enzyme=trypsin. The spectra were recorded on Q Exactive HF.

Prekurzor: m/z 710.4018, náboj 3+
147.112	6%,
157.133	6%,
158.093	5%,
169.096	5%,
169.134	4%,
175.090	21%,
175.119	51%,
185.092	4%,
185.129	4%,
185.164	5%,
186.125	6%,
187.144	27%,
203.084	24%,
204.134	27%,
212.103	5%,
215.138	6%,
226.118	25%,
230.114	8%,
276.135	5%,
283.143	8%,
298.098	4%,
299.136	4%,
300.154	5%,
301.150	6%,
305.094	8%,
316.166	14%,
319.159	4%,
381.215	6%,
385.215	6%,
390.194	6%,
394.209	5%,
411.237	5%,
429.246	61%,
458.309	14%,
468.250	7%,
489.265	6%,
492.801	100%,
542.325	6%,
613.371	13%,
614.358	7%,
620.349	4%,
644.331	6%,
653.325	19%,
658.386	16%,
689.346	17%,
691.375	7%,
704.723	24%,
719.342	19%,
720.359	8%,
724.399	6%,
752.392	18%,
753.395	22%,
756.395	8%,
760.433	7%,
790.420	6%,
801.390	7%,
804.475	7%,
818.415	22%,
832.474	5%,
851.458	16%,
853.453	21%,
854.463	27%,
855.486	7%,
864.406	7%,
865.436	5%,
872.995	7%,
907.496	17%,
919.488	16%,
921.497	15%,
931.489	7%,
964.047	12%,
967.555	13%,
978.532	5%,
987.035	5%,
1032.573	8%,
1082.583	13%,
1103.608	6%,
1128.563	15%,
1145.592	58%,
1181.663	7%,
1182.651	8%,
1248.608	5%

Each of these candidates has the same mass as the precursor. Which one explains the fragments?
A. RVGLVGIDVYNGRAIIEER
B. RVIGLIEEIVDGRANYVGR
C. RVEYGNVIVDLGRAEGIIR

RVEYGNVIVDLGRAEGIIR, option C.

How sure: high, 99%
Assignments: 492.801: y9++, 1145.592: b10, 175.119: y1, 704.723: p-NH3+++, 818.415: b7, 719.342: b6, 658.386: y6, 1128.563: b10-NH3, 921.497: b17++, 458.309: y4, 967.555: y9-NH3, 1082.583: y10-NH3, 1181.663: y11-NH3, 931.489: b8, 801.390: b7-NH3, 872.995: y16++, 790.420: a7, 385.215: b3, 987.035: y18++, 978.532: y18-NH3++, 300.154: EGI internal, 158.093: y1-NH3